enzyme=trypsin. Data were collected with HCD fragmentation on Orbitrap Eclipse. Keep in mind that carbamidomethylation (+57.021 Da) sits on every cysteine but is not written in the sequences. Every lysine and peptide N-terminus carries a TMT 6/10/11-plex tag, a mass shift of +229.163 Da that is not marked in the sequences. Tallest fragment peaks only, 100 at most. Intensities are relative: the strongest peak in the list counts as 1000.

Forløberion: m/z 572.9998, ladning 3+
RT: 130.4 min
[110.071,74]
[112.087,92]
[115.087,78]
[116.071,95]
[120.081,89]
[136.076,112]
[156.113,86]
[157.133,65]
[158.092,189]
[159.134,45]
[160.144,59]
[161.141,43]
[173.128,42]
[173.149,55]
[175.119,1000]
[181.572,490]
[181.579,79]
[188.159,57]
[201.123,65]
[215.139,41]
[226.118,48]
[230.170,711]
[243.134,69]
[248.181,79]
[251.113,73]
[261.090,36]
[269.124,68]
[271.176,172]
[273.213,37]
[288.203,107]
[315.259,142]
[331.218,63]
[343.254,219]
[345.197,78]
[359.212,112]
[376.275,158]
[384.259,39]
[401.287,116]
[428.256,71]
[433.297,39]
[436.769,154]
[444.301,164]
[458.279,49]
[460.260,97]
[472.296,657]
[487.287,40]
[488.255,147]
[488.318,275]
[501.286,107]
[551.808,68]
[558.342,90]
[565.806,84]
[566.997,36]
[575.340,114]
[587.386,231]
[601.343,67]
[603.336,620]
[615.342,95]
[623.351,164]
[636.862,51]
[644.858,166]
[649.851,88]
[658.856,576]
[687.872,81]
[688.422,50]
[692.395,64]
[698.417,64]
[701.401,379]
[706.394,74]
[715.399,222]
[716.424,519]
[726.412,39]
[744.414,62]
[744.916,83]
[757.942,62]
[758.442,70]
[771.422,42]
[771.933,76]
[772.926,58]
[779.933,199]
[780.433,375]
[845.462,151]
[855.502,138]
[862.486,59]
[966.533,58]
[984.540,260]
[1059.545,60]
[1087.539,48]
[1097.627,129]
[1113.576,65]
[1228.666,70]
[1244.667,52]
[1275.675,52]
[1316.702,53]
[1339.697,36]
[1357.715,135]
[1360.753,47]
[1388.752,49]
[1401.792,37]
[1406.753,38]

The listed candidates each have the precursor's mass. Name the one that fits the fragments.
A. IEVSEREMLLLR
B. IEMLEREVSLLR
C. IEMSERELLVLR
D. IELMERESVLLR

B

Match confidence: 99%
Assigned peaks:
112.09,Imm-R-NH3
158.09,y1-NH3
173.13,SL-CO internal
175.12,y1
201.12,SL internal
215.14,LE-CO internal
230.17,whole tag
243.13,LE internal
261.09,EM internal
271.18,y2-NH3
288.20,y2
315.26,a1
343.25,b1
384.26,y3-NH3
401.29,y3
428.26,y7-NH3^2
436.77,y7^2
444.30,a2
472.30,b2
488.32,y4
501.29,b6^2
565.81,b7^2
567.00,parent-H2O^3
575.34,a3
587.39,y5
603.34,b3
615.34,b8^2
623.35,y10^2
649.85,b9-H2O^2
658.86,b9^2
687.87,y11^2
688.42,a4
706.39,b10-H2O^2
715.40,b10^2
716.42,b4
771.93,b11^2
845.46,b5
855.50,y7-NH3
984.54,b6-NH3
1097.63,y9-NH3
1113.58,b7-NH3
1228.67,y10-NH3
1316.70,b9
1357.72,y11-NH3